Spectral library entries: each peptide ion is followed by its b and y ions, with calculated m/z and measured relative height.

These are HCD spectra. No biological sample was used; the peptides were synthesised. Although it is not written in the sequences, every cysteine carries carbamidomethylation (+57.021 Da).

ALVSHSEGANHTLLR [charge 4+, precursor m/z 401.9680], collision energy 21
185.128 90 b2+
320.200 10 y5++
401.287 30 y3+
412.214 140 y11+++
441.225 220 y12+++
474.248 999 y13+++
502.335 40 y4+
505.773 10 y9++
511.943 170 y14+++
549.289 80 y10++
617.818 40 y11++
661.334 40 y12++

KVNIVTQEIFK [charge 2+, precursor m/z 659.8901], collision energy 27
147.113 276 y1+
228.171 237 b2+
294.181 513 y2+
342.214 105 b3+
407.265 145 y3+
455.298 237 b4+
456.761 79 b8++
536.308 79 y4+
554.366 250 b5+
595.843 26 y10++
655.414 66 b6+
664.366 118 y5+
765.414 552 y6+
783.472 53 b7+
864.483 763 y7+
912.515 250 b8+
977.567 224 y8+
1025.599 316 b9+
1091.609 999 y9+
1172.667 158 b10+
1190.678 460 y10+

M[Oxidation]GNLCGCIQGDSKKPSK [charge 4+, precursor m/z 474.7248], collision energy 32
147.113 424 y1+
205.064 452 b2+
230.150 41 y4++
234.145 123 y2+
319.107 657 b3+
331.198 452 y3+
337.713 260 y6++
363.208 41 y10+++
416.552 96 y11+++
423.738 356 y8++
432.191 766 b4+
435.559 55 y12+++
459.293 164 y4+
487.767 712 y9++
488.903 68 y13+++
544.309 999 y10++
587.388 55 y5+
592.222 150 b5+
624.324 315 y11++
649.243 82 b6+
652.835 931 y12++
674.420 150 y6+
732.850 55 y13++
789.446 55 y7+
809.274 82 b7+
846.468 424 y8+

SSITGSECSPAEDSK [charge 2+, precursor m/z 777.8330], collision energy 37
147.113 60 y1+
175.071 150 b2+
234.145 290 y2+
288.155 80 b3+
349.172 230 y3+
389.203 140 b4+
446.225 20 b5+
478.214 180 y4+
549.251 90 y5+
646.304 999 y6+
733.336 360 y7+
893.367 280 y8+
1022.410 100 y9+
1109.442 140 y10+
1166.463 300 y11+
1267.511 220 y12+

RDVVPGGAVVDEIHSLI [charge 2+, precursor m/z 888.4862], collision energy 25
272.135 30 b2+
371.204 20 b3+
469.277 260 y4+
470.272 340 b4+
475.775 20 b10++
533.288 30 b11++
582.361 70 y5+
597.809 70 b12++
654.351 20 b13++
681.368 20 b7+
711.404 70 y6+
722.881 899 b14++
752.405 70 b8+
766.397 999 b15++
822.939 669 b16++
826.430 40 y7+
851.473 90 b9+
925.499 30 y8+
950.542 80 b10+
1065.569 120 b11+
1194.611 140 b12+
1306.700 140 y13+
1307.695 370 b13+

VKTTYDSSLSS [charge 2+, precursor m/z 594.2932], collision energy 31
106.050 270 y1+
193.082 999 y2+
228.171 180 b2+
306.166 50 y3+
329.218 50 b3+
398.198 10 b7++
430.266 30 b4+
541.772 90 b10++
593.329 50 b5+
595.257 20 y6+
708.356 80 b6+
758.320 20 y7+
795.388 80 b7+
882.420 340 b8+
995.504 340 b9+
1082.536 70 b10+
1088.511 20 y10+

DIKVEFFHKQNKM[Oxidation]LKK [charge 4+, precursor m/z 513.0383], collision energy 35
147.113 808 y1+
229.118 529 b2+
268.167 59 y4++
275.208 279 y2+
293.166 15 b5++
332.215 59 y5++
357.213 176 b3+
388.292 191 y3+
390.897 176 y9+++
439.920 73 y10+++
453.266 73 y7++
456.282 294 b4+
488.943 147 y11+++
505.609 118 b12+++
517.313 397 y8++
531.957 176 y12+++
535.327 206 y4+
564.980 632 y13+++
572.811 29 b9++
585.324 235 b5+
585.842 514 y9++
607.678 999 y14+++
635.013 103 b15+++
645.373 44 y15+++
659.377 206 y10++
693.862 44 b11++
732.393 132 b6+
732.911 323 y11++
757.909 44 b12++
777.465 59 y6+
797.432 397 y12++
846.966 235 y13++
879.461 59 b7+
905.524 88 y7+
1033.619 59 y8+

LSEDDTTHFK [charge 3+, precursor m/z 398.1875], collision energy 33
147.113 290 y1+
201.123 130 b2+
266.648 20 y4++
294.181 619 y2+
317.171 90 y5++
374.685 120 y6++
431.240 609 y3+
432.198 40 y7++
532.288 390 y4+
540.236 30 y9++
633.336 480 y5+
748.362 420 y6+
863.389 999 y7+
992.432 70 y8+